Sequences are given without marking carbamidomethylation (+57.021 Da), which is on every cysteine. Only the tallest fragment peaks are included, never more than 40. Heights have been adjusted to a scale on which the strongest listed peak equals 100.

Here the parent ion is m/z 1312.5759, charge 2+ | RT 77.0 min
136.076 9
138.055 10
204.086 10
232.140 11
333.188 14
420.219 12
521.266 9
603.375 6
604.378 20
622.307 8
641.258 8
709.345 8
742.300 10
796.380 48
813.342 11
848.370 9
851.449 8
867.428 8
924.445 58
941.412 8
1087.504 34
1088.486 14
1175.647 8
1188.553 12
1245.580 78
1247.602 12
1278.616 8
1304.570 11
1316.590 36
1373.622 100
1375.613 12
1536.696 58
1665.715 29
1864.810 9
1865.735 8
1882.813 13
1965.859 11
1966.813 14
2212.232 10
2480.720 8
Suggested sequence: YGTSSYTAQEYGAGTYGASSTTSTGR
Probability correct: 0.99
PTMs: none
Formula: C110H162N30O45
Calculated mass: 2623.1310 Da
Precursor mass error: +2.4 ppm
Matched intensity: 77%
Bonds covered: 18 of 25
Protein: Probable ATP-dependent RNA helicase DDX17 (DDX17, Q92841)
Position in protein: 645-670
Taxon: Homo sapiens
Neutral mass: 2623.137 Da
Stretches of unproven order: Y1-Y6, A8-Q9, G25-R26
Peak labels: 232.140 is y2 | 333.188 is y3 | 420.219 is y4 | 521.266 is y5 | 622.307 is y6 | 709.345 is y7 | 796.380 is y8 | 867.428 is y9 | 924.445 is y10 | 1087.504 is y11 | 1188.553 is y12 | 1245.580 is y13 | 1316.590 is y14 | 1373.622 is y15 | 1536.696 is y16 | 1665.715 is y17 | 1864.810 is y19 | 1965.859 is y20 | 641.258 is b6-H2O | 742.300 is b7-H2O | 813.342 is b8-H2O | 941.412 is b9-H2O | 136.076 is imm. Y

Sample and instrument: Biological source: Homo sapiens. Recorded for this sample: material: cultured cells; method: SILAC triplex (light, medium, heavy), Q Exactive HCD DDA; mixed cell types: embryonic stem cells, embryonic stem cell-derived MSC, bone marrow-derived MSC; extract: nuclear protein fraction; fraction: 5. Peptides were fragmented with HCD.